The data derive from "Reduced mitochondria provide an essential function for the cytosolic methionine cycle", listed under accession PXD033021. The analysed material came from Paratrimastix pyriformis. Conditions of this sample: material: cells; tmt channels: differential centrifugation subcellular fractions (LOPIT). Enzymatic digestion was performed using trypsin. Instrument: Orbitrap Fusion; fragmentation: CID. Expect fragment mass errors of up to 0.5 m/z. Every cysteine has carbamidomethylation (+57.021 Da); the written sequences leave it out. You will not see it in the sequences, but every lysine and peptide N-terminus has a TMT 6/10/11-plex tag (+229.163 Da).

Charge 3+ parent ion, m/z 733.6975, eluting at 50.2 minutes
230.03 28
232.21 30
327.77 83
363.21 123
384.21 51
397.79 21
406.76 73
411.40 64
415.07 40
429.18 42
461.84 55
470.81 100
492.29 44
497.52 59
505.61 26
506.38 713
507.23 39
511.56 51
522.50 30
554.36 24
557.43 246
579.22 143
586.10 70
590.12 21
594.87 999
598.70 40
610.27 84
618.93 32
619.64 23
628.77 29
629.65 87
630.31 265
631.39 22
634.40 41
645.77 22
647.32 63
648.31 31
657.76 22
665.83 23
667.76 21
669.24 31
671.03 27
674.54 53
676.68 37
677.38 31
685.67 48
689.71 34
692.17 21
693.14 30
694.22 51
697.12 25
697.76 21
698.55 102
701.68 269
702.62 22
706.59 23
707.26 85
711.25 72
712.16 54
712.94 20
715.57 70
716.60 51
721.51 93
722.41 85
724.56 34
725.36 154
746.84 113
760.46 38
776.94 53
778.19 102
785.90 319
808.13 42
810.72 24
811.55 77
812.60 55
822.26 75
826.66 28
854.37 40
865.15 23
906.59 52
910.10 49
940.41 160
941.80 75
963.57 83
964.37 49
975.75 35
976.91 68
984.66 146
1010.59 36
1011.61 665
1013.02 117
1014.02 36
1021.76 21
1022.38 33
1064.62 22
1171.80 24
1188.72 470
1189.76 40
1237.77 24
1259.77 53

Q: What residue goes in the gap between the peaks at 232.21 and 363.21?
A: Here the gap is 131.00, a match for methionine (M) with its residue mass of 131.04.

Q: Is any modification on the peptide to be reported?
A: The answer is no.

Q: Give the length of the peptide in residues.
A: The peptide is 19 residues long.

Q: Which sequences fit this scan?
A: AQQPASQAPQGQAQSEMGR 99%

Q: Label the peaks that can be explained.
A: y11 2+ = 594.87, b8 2+ = 506.38, b8 = 1011.61, y11 = 1188.72, y12 2+ = 630.31, b3 = 557.43, b7 = 940.41, b5 = 725.36, b17 2+ = 984.66, y5 = 579.22, y3 = 363.21, b18 2+ = 1013.02, b13 2+ = 746.84, y7 = 778.19, b7 2+ = 470.81, y6 = 707.26, b10-H2O 2+ or b10-NH3 2+ = 610.27, b4 2+ = 327.77, y9 = 963.57, y9 isotope = 964.37, y4 = 492.29, b2 = 429.18, y11 isotope = 1189.76, y2 = 232.21

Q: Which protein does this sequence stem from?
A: REJ domain (PAPYR_7298, A0ABQ8UDE2), residues 5815 to 5833.